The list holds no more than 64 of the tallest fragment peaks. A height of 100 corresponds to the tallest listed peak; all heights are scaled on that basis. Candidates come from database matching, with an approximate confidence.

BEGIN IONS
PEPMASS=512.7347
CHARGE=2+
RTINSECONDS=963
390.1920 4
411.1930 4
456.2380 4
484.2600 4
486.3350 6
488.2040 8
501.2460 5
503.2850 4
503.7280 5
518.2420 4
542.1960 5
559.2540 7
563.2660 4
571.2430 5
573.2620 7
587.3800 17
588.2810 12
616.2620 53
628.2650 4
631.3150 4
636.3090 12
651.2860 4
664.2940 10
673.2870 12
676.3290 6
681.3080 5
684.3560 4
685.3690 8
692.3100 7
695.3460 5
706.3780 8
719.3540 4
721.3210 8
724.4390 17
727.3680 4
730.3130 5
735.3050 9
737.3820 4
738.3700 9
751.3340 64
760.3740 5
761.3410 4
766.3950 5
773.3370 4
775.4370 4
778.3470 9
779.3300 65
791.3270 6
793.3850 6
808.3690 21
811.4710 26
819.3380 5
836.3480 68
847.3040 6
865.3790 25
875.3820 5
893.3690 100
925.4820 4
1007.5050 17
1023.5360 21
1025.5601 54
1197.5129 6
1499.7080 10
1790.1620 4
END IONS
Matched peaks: y8 at 808.3690, b4 at 488.2040, b5 at 559.2540, b6 at 616.2620, b7 at 779.3300, b8 at 836.3480, b9 at 893.3690, b8-17 at 819.3380, a7 at 751.3340, a9 at 865.3790, prec-18^2 at 503.7280
Leading candidate: DTRDAGYGGL
Est. probability: 75%
Other candidates: DTRDAGYGGI - 25%
The I/L forms fit the peaks equally well.

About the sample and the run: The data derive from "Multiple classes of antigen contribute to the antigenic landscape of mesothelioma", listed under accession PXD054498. Species of origin: Homo sapiens. Note that the peptides were measured with no protease digestion. Tandem mass spectra were obtained on Bruker Daltonics timsTOF series.